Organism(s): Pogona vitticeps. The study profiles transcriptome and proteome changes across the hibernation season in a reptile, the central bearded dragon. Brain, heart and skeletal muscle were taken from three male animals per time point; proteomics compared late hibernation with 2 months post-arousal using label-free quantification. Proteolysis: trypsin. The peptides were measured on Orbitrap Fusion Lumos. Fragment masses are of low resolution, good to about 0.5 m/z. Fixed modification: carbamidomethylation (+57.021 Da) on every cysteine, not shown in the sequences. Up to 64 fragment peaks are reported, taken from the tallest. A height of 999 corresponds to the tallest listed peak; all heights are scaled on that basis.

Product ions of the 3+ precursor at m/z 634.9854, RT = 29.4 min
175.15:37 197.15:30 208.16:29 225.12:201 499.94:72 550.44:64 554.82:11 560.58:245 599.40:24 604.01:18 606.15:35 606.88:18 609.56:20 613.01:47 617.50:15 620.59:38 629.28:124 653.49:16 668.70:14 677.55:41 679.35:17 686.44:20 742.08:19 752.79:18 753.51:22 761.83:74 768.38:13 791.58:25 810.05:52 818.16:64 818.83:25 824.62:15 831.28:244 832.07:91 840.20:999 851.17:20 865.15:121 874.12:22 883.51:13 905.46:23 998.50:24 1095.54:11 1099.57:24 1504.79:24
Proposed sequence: SHPVEEPERRSPTPER
Confidence in the match: very high, 99%
Next best: none found
Mass error: -0.0 ppm; Intensity explained: 76%; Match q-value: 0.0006; From protein: Titin (TTN, A0ABM5EUM0); Protein positions: 34371-34386; Order not fixed by the main ion series: P3-E5, P7-E8, R9-S11, P12-E15
Peak assignments: {"y1": 175.15, "a2": 197.15, "b2": 225.12, "y8^2": 499.94, "b5": 550.44, "y14^3": 560.58, "y5": 599.40, "y15^3": 606.15, "y10^2": 613.01, "prec-H2O^3": 629.28, "y11^2": 677.55, "b6": 679.35, "y14-H2O^2 or y14-NH3^2": 831.28, "y14^2": 840.20, "b15^2": 865.15, "b8": 905.46, "y8": 998.50}